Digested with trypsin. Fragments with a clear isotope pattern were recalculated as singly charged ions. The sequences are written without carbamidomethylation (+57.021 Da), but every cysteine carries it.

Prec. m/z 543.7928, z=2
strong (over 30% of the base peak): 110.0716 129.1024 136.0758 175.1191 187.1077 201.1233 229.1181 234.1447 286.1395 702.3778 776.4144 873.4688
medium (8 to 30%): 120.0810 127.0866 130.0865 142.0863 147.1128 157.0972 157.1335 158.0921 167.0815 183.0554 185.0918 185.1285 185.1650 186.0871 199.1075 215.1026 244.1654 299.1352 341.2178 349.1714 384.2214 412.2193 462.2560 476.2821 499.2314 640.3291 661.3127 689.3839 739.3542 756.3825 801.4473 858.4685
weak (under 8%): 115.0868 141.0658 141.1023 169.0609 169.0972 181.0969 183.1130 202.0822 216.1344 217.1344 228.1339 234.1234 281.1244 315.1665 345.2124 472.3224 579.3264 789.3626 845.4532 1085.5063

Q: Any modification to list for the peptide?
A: Modifications to report: none.

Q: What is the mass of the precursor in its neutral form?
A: Take the m/z, subtract 1.00728, multiply what remains by 2, and you get 1085.571 Da.

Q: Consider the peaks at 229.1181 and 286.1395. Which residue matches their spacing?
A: A difference of 57.0214 is observed; it matches glycine (G), residue mass 57.0215.

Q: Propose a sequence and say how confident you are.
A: DIGVPESTLR
Estimated probability: 0.99

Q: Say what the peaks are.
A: 158.0921 is y1-NH3, 175.1191 is y1, 201.1233 is a2, 229.1181 is b2, 286.1395 is b3, 476.2821 is y4, 702.3778 is y6, 801.4473 is y7, 858.4685 is y8

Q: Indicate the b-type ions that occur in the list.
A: b2 and b3.

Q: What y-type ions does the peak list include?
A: y1, y4, y6, y7 and y8.